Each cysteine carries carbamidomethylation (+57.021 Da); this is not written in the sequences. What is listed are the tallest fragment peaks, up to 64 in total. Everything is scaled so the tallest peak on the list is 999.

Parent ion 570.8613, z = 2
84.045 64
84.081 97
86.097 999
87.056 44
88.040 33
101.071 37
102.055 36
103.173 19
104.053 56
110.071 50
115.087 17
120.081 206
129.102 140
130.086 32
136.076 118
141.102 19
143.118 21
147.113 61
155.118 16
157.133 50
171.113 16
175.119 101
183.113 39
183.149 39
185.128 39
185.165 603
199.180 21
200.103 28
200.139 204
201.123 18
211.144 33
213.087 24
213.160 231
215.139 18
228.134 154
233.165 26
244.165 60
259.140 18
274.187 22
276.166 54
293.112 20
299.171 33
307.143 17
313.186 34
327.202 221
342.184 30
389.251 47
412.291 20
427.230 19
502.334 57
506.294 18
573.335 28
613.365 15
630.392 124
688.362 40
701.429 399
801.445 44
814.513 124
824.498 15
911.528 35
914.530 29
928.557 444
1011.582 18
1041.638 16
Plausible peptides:
#1 VINIAQIITR - 99%
Modifications: none | Precursor error: +4.7 ppm | Explained intensity: 74% | Cleavages seen: 9 of 9 | Protein: Major capsid protein (RIL182_02242, C7GC03) | Organism: Roseburia intestinalis | Residues whose order the peaks leave open: none
Annotation: 84.045 (immonium Q-NH3) | 86.097 (immonium L/I) | 87.056 (immonium N) | 101.071 (immonium Q) | 157.133 (internal IA-CO) | 175.119 (y1) | 185.128 (internal IA) | 185.165 (a2) | 200.103 (internal AQ) | 200.139 (internal IN-CO) | 213.160 (b2) | 215.139 (internal IT) | 228.134 (internal IN) | 259.140 (y2-NH3) | 276.166 (y2) | 299.171 (internal NIA) | 313.186 (internal IAQ) | 327.202 (b3) | 389.251 (y3) | 427.230 (internal NIAQ) | 502.334 (y4) | 613.365 (y5-NH3) | 630.392 (y5) | 701.429 (y6) | 814.513 (y7) | 911.528 (y8-NH3) | 928.557 (y8) | 1041.638 (y9)
Further peaks fit a co-eluting peptide: MPLLDGIEVR, 2+, precursor 571.82. Ions: 274.187 (y2) | 342.184 (b3) | 573.335 (y5) | 688.362 (y6) | 801.445 (y7) | 914.530 (y8) | 1011.582 (y9)

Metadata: The sample was sourced from Roseburia intestinalis L1-82. Experimental condition: strain: L1-82; genome: PRJNA30005; medium: YCFA with 0.5% glucose; time: mid-exponential phase. The sample was digested using trypsin. Mass spectrometer: Q Exactive. Fragmentation method: HCD.